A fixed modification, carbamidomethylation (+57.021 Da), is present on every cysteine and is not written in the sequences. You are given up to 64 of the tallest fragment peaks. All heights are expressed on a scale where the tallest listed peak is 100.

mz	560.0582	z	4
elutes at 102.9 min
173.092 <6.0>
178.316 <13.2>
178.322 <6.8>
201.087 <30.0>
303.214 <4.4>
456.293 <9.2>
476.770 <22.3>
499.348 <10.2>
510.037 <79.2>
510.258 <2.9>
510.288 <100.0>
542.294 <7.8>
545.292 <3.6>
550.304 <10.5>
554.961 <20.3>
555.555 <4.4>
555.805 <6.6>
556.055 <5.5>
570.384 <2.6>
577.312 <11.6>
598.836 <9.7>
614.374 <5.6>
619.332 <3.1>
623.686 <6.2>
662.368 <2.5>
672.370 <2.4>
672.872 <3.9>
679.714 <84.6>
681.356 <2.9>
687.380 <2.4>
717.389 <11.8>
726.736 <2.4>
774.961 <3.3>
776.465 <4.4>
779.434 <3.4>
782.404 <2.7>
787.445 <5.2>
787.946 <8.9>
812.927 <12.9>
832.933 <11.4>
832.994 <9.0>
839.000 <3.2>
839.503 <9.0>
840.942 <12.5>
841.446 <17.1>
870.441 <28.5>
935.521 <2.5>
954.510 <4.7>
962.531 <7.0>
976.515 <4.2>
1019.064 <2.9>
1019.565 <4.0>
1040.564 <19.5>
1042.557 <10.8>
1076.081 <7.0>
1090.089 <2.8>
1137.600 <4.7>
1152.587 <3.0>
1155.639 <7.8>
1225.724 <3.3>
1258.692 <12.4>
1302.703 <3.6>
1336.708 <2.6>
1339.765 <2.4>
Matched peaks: 173.09 a2+; 201.09 b2+; 303.21 y2+; 476.77 y9++; 499.35 z4+; 510.04 y19++++; 510.29 int(PPTTL); 542.29 z10++; 550.30 y10++; 555.56 parent-H2O++++; 555.81 parent-NH3++++; 556.06 parent-NH3++++ isotope; 598.84 z11++; 614.37 z5+; 623.69 y17+++; 672.37 z12++; 672.87 z12++ isotope; 679.71 y19+++; 681.36 c7+; 717.39 z20+++; 779.43 z14++; 782.40 c8+; 787.45 y14++; 787.95 y14++ isotope; 812.93 c16++; 870.44 c17++; 962.53 z18++; 976.52 c19++; 1019.06 y19++; 1019.57 y19++ isotope; 1040.56 c20++; 1042.56 c10+; 1155.64 c11+; 1302.70 c12+
Candidate: AEPAPPTTLFLFGAHGDLVKR (almost certain)
PTMs: none; Chemical formula: C104H161N27O28; Intensity explained: 73%; Cleavages seen: 14 of 20; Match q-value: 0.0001

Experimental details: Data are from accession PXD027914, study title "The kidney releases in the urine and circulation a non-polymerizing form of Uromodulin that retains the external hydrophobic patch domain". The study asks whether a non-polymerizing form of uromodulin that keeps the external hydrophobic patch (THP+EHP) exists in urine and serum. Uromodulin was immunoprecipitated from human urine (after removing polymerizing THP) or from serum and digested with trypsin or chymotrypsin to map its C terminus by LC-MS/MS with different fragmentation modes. Digest: trypsin. Ion dissociation was performed by EThcD.